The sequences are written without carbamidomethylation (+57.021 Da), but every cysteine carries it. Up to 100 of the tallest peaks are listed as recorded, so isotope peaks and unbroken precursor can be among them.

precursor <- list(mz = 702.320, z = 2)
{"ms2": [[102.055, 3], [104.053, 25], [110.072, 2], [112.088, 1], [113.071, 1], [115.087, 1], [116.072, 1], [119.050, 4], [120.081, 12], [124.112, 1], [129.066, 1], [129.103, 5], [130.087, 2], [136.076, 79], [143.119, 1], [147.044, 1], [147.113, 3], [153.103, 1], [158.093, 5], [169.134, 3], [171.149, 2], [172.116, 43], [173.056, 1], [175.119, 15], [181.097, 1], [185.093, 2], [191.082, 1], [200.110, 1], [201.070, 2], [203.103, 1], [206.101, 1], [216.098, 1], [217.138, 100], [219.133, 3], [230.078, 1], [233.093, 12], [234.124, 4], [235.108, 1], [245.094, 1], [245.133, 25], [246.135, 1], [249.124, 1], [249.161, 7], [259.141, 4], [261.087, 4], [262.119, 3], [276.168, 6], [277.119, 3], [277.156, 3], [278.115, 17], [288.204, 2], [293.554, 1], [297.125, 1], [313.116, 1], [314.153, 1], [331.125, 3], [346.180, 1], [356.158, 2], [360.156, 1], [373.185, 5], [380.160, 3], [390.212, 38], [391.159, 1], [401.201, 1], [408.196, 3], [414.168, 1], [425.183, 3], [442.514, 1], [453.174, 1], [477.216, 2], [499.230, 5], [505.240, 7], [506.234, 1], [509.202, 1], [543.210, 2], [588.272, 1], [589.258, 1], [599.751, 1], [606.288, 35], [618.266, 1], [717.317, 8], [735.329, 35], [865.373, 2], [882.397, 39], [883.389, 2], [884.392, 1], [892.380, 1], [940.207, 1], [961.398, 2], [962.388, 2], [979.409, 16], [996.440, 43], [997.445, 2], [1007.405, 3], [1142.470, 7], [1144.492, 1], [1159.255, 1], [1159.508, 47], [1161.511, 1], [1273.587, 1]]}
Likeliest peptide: MLYNFETDNTR [firm]
Modifications: none | Molecular formula: C60H90N16O21S | Backbone bonds with an ion: 9 of 10 | Measured neutral mass: 1402.625 Da
Fragment matches: 175.119 [y1], 276.168 [y2], 390.212 [y3], 505.240 [y4], 606.288 [y5], 735.329 [y6], 882.397 [y7], 996.440 [y8], 1159.508 [y9], 245.133 [b2], 408.196 [b3], 158.093 [y1-NH3], 259.141 [y2-NH3], 373.185 [y3-NH3], 588.272 [y5-H2O], 589.258 [y5-NH3], 717.317 [y6-H2O], 865.373 [y7-NH3], 979.409 [y8-NH3], 1142.470 [y9-NH3], 217.138 [a2], 216.098 [int(NT)], 230.078 [int(DN)], 234.124 [int(NF-CO)], 249.124 [int(FE-CO)], 249.161 [int(LY-CO)], 262.119 [int(NF)], 277.119 [int(FE)], 277.156 [int(LY)], 278.115 [int(YN)], 313.116 [int(TDN-H2O)], 331.125 [int(TDN)], 425.183 [int(YNF)], 102.055 [imm(E)], 104.053 [imm(M)], 112.088 [imm(R-NH3)], 120.081 [imm(F)], 136.076 [imm(Y)], 246.135 [b2 isotope], 997.445 [y8 isotope]

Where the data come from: Experimental condition: material: cell pellet. Proteolytic enzyme: trypsin. Note that the instrument was Q Exactive.